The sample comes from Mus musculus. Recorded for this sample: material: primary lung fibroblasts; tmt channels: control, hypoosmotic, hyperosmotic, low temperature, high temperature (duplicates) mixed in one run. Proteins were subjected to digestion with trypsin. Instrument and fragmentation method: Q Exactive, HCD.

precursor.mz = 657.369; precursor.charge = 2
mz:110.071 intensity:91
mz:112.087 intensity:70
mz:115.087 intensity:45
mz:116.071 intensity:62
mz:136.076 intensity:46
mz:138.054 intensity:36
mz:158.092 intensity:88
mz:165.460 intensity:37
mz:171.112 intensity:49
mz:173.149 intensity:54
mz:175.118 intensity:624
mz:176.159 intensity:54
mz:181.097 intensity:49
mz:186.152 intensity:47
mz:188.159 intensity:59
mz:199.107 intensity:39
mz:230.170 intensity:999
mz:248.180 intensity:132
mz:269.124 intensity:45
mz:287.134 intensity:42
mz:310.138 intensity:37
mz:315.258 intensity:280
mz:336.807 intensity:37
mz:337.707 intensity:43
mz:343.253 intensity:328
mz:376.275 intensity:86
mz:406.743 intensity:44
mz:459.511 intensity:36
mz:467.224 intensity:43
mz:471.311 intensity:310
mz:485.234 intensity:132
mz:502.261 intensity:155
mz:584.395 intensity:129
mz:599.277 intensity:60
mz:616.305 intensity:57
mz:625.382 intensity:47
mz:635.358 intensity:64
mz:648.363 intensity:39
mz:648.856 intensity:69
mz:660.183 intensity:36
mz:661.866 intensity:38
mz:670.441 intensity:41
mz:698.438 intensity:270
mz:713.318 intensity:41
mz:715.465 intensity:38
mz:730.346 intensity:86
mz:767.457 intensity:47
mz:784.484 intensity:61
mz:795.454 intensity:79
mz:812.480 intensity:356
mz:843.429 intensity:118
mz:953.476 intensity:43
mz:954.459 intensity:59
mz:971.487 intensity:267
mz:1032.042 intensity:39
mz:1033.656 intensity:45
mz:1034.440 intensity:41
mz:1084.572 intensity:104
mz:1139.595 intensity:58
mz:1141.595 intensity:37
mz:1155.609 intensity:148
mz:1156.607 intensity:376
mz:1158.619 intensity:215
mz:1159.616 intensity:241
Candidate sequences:
1) [TMT6plex]-IQLNNPTER: 0.99
Mods: a TMT 6/10/11-plex tag on the N-terminus
Calculated mass: 1312.7302 Da
Intensity explained: 65%
Backbone bonds with an ion: 6 of 8
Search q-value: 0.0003
From protein: Uncharacterized protein KIAA2013 (Kiaa2013, Q91X21)
Residues: 206-214
Taxon: Mus musculus
Precursor neutral mass: 1312.723 Da
Fragment matches:
ion	m/z
y_1 +R	175.118
y_4 +PTE	502.261
y_5 +N	616.305
y_6 +N	730.346
y_7 +L	843.429
y_8 +Q	971.487
b_1 +[TMT6plex]-I	343.253
b_2 +Q	471.311
b_3 +L	584.395
b_4 +N	698.438
b_5 +N	812.480
y_1-NH3	158.092
y_2-NH3	287.134
y_4-NH3	485.234
y_5-NH3	599.277
y_6-NH3	713.318
y_8-H2O	953.476
y_8-NH3	954.459
b_5-NH3	795.454
a_1	315.258
a_4	670.441
a_5	784.484
prec-H2O^2+	648.363
prec-NH3^2+	648.856
PT-CO internal	171.112
PT-H2O internal	181.097
PT internal	199.107
imm. R-NH3	112.087
whole tag	230.170